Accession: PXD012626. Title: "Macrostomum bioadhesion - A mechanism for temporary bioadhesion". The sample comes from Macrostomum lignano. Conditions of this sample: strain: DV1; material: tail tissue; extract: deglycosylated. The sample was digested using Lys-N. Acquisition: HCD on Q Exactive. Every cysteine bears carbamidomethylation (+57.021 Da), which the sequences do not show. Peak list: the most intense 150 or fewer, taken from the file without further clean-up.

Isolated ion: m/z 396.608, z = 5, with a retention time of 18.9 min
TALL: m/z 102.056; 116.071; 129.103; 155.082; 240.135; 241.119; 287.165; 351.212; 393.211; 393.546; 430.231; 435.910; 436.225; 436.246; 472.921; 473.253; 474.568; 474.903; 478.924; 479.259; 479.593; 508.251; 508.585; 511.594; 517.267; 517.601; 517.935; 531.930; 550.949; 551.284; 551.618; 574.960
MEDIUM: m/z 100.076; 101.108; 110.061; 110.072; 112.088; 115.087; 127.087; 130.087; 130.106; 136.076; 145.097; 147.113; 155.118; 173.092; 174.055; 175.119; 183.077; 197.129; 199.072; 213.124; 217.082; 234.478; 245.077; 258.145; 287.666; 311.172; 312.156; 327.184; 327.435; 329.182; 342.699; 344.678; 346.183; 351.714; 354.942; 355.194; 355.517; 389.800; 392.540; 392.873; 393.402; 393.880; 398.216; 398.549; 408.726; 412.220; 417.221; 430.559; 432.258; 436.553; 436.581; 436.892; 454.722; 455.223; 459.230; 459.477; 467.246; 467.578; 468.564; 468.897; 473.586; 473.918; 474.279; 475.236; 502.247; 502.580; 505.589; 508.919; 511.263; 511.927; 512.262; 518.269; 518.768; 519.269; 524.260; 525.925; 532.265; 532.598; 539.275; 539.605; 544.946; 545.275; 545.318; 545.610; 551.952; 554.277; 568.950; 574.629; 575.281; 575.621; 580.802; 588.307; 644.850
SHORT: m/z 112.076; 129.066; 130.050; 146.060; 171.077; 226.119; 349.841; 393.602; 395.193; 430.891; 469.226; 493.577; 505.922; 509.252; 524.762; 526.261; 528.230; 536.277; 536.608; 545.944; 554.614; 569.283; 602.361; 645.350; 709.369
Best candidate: KEATDELRGYDRAGNRK
Confidence in the match: very strong, 99%
Competing matches: none in contention
Molecular formula: C81H135N29O29
Matched intensity: 48%
Bonds covered: 12 of 16
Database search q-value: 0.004
Measured neutral mass: 1978.004 Da
Residues the ladder does not order: K1-E2, G9-Y10, G14-R16
Peak assignments: a1 (101.11) | imm E (102.06) | imm R-NH3 (112.09) | y1-H2O (129.10) | y1-NH3 (130.09) | y1-H2O 13C (130.11) | imm Y (136.08) | y1 (147.11) | y6^3 (234.48) | b2-H2O (240.14) | b2-NH3 (241.12) | b2 (258.15) | b3-H2O (311.17) | b3-NH3 (312.16) | b3 (329.18) | y6-NH3^2 (342.70) | y9^3 (346.18) | y6^2 (351.21) | y6^2 13C (351.71) | y10^3 (398.22) | y10^3 13C (398.55) | y7^2 (408.73) | b4-H2O (412.22) | b4 (430.23) | y11^3 (435.91) | y11^3 13C (436.25) | y11^3 13C2 (436.58) | y4 (474.28) | y12^3 (478.92) | y12^3 13C (479.26) | y12^3 13C2 (479.59) | y13^3 (517.27) | y13^3 13C (517.60) | y13^3 13C2 (517.94) | y13^3 13C3 (518.27) | y9^2 (518.77) | y9^2 13C (519.27) | b5-NH3 (528.23) | y5 (545.32) | y14^3 (550.95) | y14^3 13C (551.28) | y14^3 13C2 (551.62) | y14^3 13C3 (551.95) | y15^3 (574.63) | y15^3 13C (574.96) | y10-NH3^2 (588.31) | y11-NH3^2 (644.85) | y11-NH3^2 13C (645.35) | y12-NH3^2 (709.37)